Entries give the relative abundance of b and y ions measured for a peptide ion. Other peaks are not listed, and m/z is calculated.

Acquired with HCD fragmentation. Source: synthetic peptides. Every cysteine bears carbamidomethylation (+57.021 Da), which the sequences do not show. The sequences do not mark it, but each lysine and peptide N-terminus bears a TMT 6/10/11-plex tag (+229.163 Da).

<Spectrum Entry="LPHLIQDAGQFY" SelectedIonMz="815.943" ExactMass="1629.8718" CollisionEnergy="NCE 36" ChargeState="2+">
<msms>
<p mz="182.081" intensity="130" ion="y(1)"/>
<p mz="329.150" intensity="180" ion="y(2)"/>
<p mz="343.254" intensity="529" ion="b(1)"/>
<p mz="440.307" intensity="100" ion="b(2)"/>
<p mz="466.300" intensity="280" ion="b(6) 2+"/>
<p mz="523.813" intensity="999" ion="b(7) 2+"/>
<p mz="559.332" intensity="280" ion="b(8) 2+"/>
<p mz="577.366" intensity="929" ion="b(3)"/>
<p mz="587.843" intensity="290" ion="b(9) 2+"/>
<p mz="651.872" intensity="110" ion="b(10) 2+"/>
<p mz="690.450" intensity="589" ion="b(4)"/>
<p mz="803.534" intensity="360" ion="b(5)"/>
<p mz="931.593" intensity="80" ion="b(6)"/>
<p mz="1046.620" intensity="130" ion="b(7)"/>
<p mz="1117.657" intensity="50" ion="b(8)"/>
<p mz="1174.678" intensity="80" ion="b(9)"/>
<p mz="1302.737" intensity="40" ion="b(10)"/>
</msms>
</Spectrum>

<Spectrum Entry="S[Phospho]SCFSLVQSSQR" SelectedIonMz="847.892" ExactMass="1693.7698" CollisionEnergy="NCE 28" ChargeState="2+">
<msms>
<p mz="175.119" intensity="899" ion="y(1)"/>
<p mz="303.178" intensity="180" ion="y(2)"/>
<p mz="390.210" intensity="350" ion="y(3)"/>
<p mz="397.169" intensity="999" ion="b(1)"/>
<p mz="477.242" intensity="579" ion="y(4)"/>
<p mz="605.300" intensity="869" ion="y(5)"/>
<p mz="606.296" intensity="210" ion="y(10) 2+"/>
<p mz="644.231" intensity="130" ion="b(3)"/>
<p mz="704.369" intensity="480" ion="y(6)"/>
<p mz="791.300" intensity="260" ion="b(4)"/>
<p mz="904.485" intensity="629" ion="y(8)"/>
<p mz="991.416" intensity="150" ion="b(6)"/>
<p mz="1051.553" intensity="400" ion="y(9)"/>
<p mz="1090.484" intensity="290" ion="b(7)"/>
<p mz="1211.584" intensity="310" ion="y(10)"/>
<p mz="1218.543" intensity="140" ion="b(8)"/>
<p mz="1298.616" intensity="500" ion="y(11)"/>
</msms>
</Spectrum>

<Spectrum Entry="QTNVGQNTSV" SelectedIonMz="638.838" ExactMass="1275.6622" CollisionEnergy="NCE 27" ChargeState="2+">
<msms>
<p mz="205.118" intensity="461" ion="y(2)"/>
<p mz="306.166" intensity="169" ion="y(3)"/>
<p mz="420.209" intensity="138" ion="y(4)"/>
<p mz="459.276" intensity="92" ion="b(2)"/>
<p mz="573.319" intensity="400" ion="b(3)"/>
<p mz="605.289" intensity="92" ion="y(6)"/>
<p mz="672.388" intensity="937" ion="b(4)"/>
<p mz="729.409" intensity="400" ion="b(5)"/>
<p mz="857.468" intensity="999" ion="b(6)"/>
<p mz="971.511" intensity="400" ion="b(7)"/>
<p mz="1072.558" intensity="261" ion="b(8)"/>
</msms>
</Spectrum>

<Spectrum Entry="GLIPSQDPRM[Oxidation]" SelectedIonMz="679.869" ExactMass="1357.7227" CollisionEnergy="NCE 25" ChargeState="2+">
<msms>
<p mz="400.276" intensity="20" ion="b(2)"/>
<p mz="419.207" intensity="999" ion="y(3)"/>
<p mz="513.360" intensity="110" ion="b(3)"/>
<p mz="597.346" intensity="20" ion="b(9) 2+"/>
<p mz="846.377" intensity="40" ion="y(7)"/>
<p mz="940.530" intensity="789" ion="b(7)"/>
</msms>
</Spectrum>

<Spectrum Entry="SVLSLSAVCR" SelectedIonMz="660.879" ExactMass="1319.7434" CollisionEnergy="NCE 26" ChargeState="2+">
<msms>
<p mz="175.119" intensity="859" ion="y(1)"/>
<p mz="317.202" intensity="639" ion="b(1)"/>
<p mz="335.150" intensity="100" ion="y(2)"/>
<p mz="416.271" intensity="709" ion="b(2)"/>
<p mz="505.255" intensity="150" ion="y(4)"/>
<p mz="529.355" intensity="609" ion="b(3)"/>
<p mz="592.287" intensity="400" ion="y(5)"/>
<p mz="616.387" intensity="370" ion="b(4)"/>
<p mz="705.371" intensity="250" ion="y(6)"/>
<p mz="729.471" intensity="360" ion="b(5)"/>
<p mz="792.403" intensity="879" ion="y(7)"/>
<p mz="816.503" intensity="320" ion="b(6)"/>
<p mz="887.540" intensity="769" ion="b(7)"/>
<p mz="905.487" intensity="999" ion="y(8)"/>
<p mz="986.608" intensity="959" ion="b(8)"/>
<p mz="1004.556" intensity="599" ion="y(9)"/>
<p mz="1146.639" intensity="500" ion="b(9)"/>
</msms>
</Spectrum>

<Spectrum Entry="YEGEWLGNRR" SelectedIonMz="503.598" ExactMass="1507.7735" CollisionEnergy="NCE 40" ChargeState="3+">
<msms>
<p mz="175.119" intensity="669" ion="y(1)"/>
<p mz="251.646" intensity="50" ion="y(4) 2+"/>
<p mz="308.188" intensity="80" ion="y(5) 2+"/>
<p mz="331.220" intensity="40" ion="y(2)"/>
<p mz="393.234" intensity="220" ion="b(1)"/>
<p mz="401.228" intensity="290" ion="y(6) 2+"/>
<p mz="494.260" intensity="190" ion="y(8) 2+"/>
<p mz="502.284" intensity="150" ion="y(4)"/>
<p mz="522.276" intensity="300" ion="b(2)"/>
<p mz="558.781" intensity="90" ion="y(9) 2+"/>
<p mz="579.298" intensity="410" ion="b(3)"/>
<p mz="615.369" intensity="60" ion="y(5)"/>
<p mz="667.838" intensity="70" ion="b(9) 2+"/>
<p mz="708.340" intensity="999" ion="b(4)"/>
<p mz="801.448" intensity="40" ion="y(6)"/>
<p mz="894.419" intensity="170" ion="b(5)"/>
<p mz="1064.525" intensity="30" ion="b(7)"/>
<p mz="1116.554" intensity="30" ion="y(9)"/>
</msms>
</Spectrum>